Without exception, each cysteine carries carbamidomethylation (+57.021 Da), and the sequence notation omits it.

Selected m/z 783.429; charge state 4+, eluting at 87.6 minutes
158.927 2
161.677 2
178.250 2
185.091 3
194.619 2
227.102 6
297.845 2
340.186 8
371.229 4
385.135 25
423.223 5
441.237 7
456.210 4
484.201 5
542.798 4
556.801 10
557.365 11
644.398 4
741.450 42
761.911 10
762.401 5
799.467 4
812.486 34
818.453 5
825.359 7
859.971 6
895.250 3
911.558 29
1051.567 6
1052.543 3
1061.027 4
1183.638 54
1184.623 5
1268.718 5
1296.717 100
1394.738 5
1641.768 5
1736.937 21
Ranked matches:
1. ALVQIHHGGAQALPELTPDGDVVAPSPISLK (0.90)
Modified residues: none
Elemental formula: C140H228N38O43
Calculated monoisotopic mass: 3129.6822 Da
Intensity explained: 85%
Cleavages seen: 11 of 30
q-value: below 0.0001
Stretches of unproven order: A1-Q11, P14-E15, P18-V22, P27-K31
Matched peaks:
158.927 2 unassigned
161.677 2 unassigned
178.250 2 unassigned
185.091 3 PS internal
194.619 2 unassigned
227.102 6 PE internal
297.845 2 unassigned
340.186 8 LPE internal
371.229 4 y7 2+
385.135 25 PDGD internal
423.223 5 unassigned
441.237 7 PELT internal
456.210 4 unassigned
484.201 5 PDGDV internal
542.798 4 unassigned
556.801 10 b11 2+
557.365 11 y5
644.398 4 y6
741.450 42 y7
761.911 10 b15 2+
762.401 5 unassigned
799.467 4 unassigned
812.486 34 y8
818.453 5 b16 2+
825.359 7 unassigned
859.971 6 b17-H2O 2+
895.250 3 unassigned
911.558 29 y9
1051.567 6 unassigned
1052.543 3 unassigned
1061.027 4 unassigned
1183.638 54 b12
1184.623 5 unassigned
1268.718 5 a13
1296.717 100 b13
1394.738 5 unassigned
1641.768 5 unassigned
1736.937 21 b17

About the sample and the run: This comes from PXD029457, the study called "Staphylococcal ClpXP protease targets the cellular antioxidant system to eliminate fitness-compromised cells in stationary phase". The biological source of the sample is Staphylococcus aureus. Cleaved with trypsin. Source instrument: Orbitrap Fusion Lumos.